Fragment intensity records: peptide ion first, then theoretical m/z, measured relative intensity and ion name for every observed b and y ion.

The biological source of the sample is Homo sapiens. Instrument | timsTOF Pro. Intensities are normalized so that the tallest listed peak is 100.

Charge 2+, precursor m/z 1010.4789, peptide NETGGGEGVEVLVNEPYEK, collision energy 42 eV
702.27 <100> b8
276.16 <77> y2
930.38 <76> b10
801.34 <73> b9
779.36 <70> y6
878.43 <69> y7
1029.45 <69> b11
665.31 <65> y5
1375.71 <63> y12
536.27 <61> y4
402.16 <52> b4
439.22 <52> y3
645.25 <45> b7
1090.58 <39> y9
1219.62 <39> y10
991.51 <24> y8
1142.53 <17> b12

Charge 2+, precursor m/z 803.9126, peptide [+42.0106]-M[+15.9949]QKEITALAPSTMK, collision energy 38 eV
747.41 <100> y7
1044.54 <89> b9
973.50 <78> b8
789.38 <75> b6
634.32 <73> y6
688.33 <68> b5
563.29 <64> y5
818.44 <63> y8
466.23 <60> y4
919.49 <60> y9
1329.67 <48> b12
1161.62 <38> y11

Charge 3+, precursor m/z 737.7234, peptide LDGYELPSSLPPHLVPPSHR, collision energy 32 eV
593.32 <100> y5
760.92 <48> y14(2+)
568.82 <45> y10(2+)
692.38 <37> y6
817.46 <37> y15(2+)
881.98 <35> y16(2+)
691.33 <31> b6
1039.58 <17> y9
942.53 <13> y8
578.25 <4> b5

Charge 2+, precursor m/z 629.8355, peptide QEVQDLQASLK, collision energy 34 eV
546.32 <100> y5
902.49 <72> y8
659.41 <66> y6
1001.56 <58> y9
357.18 <55> b3
600.26 <53> b5
418.27 <50> y4
774.44 <38> y7
258.11 <31> b2
1112.56 <22> b10

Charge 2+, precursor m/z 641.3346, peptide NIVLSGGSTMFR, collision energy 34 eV
755.35 <100> y7
955.47 <81> y9
228.13 <55> b2
641.31 <53> y5
1054.54 <50> y10
842.38 <19> y8
698.33 <11> y6

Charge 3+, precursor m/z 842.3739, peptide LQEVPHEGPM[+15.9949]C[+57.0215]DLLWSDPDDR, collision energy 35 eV
470.26 <100> b4
890.44 <98> b8
890.36 <90> y7
1028.43 <66> y17(2+)
617.25 <64> y5
1134.52 <61> b10
704.28 <55> y6
502.23 <53> y4
1003.45 <52> y8
761.84 <21> b13(2+)

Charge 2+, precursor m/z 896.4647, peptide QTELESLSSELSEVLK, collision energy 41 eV
904.50 <100> y8
359.16 <98> b3
688.42 <94> y6
472.24 <80> b4
991.53 <71> y9
888.43 <64> b8
1191.65 <56> y11
601.28 <46> b5

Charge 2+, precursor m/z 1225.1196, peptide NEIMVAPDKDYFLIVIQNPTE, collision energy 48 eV
800.41 <100> y7
460.20 <71> y4
346.16 <47> y3
587.29 <39> b5
701.35 <38> y6
588.26 <34> y5

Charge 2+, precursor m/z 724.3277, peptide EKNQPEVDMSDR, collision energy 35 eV
948.41 <100> y8
508.22 <38> y4
1071.48 <34> b9
1076.47 <31> y9
623.25 <30> y5
851.36 <27> y7
722.31 <26> y6
1190.51 <25> y10
726.34 <22> b6
500.25 <10> b4

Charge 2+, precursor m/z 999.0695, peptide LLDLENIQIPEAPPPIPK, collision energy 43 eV
648.41 <100> y6
719.45 <50> y7
1058.62 <49> y10
811.46 <42> b7
551.36 <41> y5
698.37 <41> b6
584.33 <40> b5
1299.77 <40> y12
1413.81 <38> y13
342.20 <34> b3
939.51 <33> b8
945.54 <30> y9
1186.68 <26> y11
1052.60 <11> b9

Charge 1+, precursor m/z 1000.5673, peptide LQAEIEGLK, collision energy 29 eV
684.36 <100> b6
759.42 <52> y7
442.23 <47> b4
446.26 <40> y4
854.46 <40> b8
741.38 <39> b7
559.34 <19> y5